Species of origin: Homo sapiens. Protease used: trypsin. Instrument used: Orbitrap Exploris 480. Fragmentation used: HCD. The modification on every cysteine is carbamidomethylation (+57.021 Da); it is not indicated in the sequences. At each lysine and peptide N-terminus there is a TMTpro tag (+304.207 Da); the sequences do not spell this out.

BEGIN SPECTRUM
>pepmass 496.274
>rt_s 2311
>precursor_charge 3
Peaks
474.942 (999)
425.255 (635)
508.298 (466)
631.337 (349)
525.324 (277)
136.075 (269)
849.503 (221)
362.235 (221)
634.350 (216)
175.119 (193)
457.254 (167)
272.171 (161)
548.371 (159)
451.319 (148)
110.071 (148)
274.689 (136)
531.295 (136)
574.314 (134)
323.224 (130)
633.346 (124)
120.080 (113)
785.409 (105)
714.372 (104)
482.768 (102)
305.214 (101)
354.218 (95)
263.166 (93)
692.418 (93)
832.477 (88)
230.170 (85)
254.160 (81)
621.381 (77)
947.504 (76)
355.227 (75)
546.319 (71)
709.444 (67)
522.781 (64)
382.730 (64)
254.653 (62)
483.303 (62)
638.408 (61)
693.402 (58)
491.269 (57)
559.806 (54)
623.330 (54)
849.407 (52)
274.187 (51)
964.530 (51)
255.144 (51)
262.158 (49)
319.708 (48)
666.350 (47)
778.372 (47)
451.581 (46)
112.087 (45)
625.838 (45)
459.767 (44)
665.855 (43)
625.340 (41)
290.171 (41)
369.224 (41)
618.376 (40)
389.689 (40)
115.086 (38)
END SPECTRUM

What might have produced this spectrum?
GPDGM(+15.99)ALPRPR
P(correct): 99%

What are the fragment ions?
175.119 → y_1
272.171 → y_2
525.324 → y_4
263.166 → y_4++
638.408 → y_5
319.708 → y_5++
709.444 → y_6
355.227 → y_6++
457.254 → y_8++
362.235 → b_1
574.314 → b_3
631.337 → b_4
778.372 → b_5
849.407 → b_6
254.160 → y_2-H2O
255.144 → y_2-NH3
508.298 → y_4-NH3
254.653 → y_4-NH3++
621.381 → y_5-NH3
692.418 → y_6-NH3
849.503 → y_8-CH4SO
425.255 → y_8-CH4SO++
964.530 → y_9-CH4SO
714.372 → b_5-CH4SO
785.409 → b_6-CH4SO
546.319 → a_3
474.942 → parent-CH4SO+++
112.087 → R-NH3 immonium
305.214 → whole tag

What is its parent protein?
Major vault protein (MVP, Q14764), residues 613 to 623.